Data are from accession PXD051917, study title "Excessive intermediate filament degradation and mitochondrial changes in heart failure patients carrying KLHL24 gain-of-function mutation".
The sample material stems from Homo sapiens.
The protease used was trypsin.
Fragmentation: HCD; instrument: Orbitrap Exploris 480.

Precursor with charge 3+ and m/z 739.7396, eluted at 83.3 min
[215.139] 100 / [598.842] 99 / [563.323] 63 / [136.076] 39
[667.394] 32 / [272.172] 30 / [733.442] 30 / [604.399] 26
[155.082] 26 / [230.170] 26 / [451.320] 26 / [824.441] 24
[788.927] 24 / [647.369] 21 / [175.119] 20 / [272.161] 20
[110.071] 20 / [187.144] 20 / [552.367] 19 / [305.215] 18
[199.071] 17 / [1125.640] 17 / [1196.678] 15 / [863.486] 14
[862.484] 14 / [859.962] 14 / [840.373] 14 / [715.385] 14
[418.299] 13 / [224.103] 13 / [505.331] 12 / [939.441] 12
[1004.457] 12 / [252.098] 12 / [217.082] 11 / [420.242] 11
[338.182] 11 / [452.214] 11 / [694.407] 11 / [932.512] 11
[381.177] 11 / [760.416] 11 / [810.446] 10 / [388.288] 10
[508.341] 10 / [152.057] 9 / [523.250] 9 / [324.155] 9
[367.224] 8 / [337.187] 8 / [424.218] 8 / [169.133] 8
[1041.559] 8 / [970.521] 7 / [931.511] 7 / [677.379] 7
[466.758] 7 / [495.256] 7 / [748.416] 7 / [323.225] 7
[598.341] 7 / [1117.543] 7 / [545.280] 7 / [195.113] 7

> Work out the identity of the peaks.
{"y2": 215.139, "b6++": 598.842, "b5++": 563.323, "b11++": 824.441, "b10++": 788.927, "b7++": 647.369, "y3": 272.161, "intact tag": 305.215, "b5": 1125.640, "b6": 1196.678, "b12++": 859.962, "b1": 420.242, "PPEGA internal": 452.214, "DAPP internal": 381.177, "b9++": 760.416, "PPEGAA internal": 523.250, "PPE internal": 324.155, "b16-H2O++": 1041.559}

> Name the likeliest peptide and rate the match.
(+304.21)-DGK(+304.21)TDAPPEGAALNGPV, 0.99
Likely co-fragmented peptide: (+304.21)-LSVEESEAAGDGVDTK(+304.21) [z=3] - y1 451.320, b2 505.331, y2 552.367, b3 604.399, y3 667.394, b4 733.442, b5 862.484